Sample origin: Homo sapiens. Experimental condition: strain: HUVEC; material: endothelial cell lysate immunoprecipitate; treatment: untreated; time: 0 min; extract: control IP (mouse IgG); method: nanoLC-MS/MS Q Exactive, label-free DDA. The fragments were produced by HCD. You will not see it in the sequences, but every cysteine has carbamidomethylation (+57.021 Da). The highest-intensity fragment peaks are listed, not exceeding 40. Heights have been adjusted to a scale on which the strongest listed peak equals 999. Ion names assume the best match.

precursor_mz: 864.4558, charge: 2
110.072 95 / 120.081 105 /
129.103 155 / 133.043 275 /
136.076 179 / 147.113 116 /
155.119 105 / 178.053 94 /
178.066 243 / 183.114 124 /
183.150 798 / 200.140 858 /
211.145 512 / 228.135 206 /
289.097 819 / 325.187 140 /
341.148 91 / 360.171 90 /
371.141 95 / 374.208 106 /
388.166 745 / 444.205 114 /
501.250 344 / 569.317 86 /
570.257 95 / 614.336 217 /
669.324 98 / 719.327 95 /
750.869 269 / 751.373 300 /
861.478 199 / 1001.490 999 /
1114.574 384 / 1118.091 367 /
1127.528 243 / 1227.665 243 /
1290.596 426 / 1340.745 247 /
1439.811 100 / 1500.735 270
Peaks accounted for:
imm H	110.072
imm F	120.081
y1-H2O	129.103
a1	133.043
y1	147.113
int(LP-CO)	183.150
int(QV-CO)	200.140
int(LP)	211.145
int(QV)	228.135
b2	289.097
a3	360.171
b3-NH3	371.141
b3	388.166
y3	444.205
b4	501.250
b5	614.336
y8	1001.490
y9	1114.574
y10	1227.665
y11	1340.745
y12	1439.811
Sequences that fit:
1) CQVLLLPLFAECHK: 0.99
Modified residues: only the fixed ones
From protein: von Willebrand factor (VWF, P04275)
Organism: Homo sapiens
Measured neutral mass: 1726.897 Da
Order not fixed by the main ion series: C1-Q2, P7-E11, C12-H13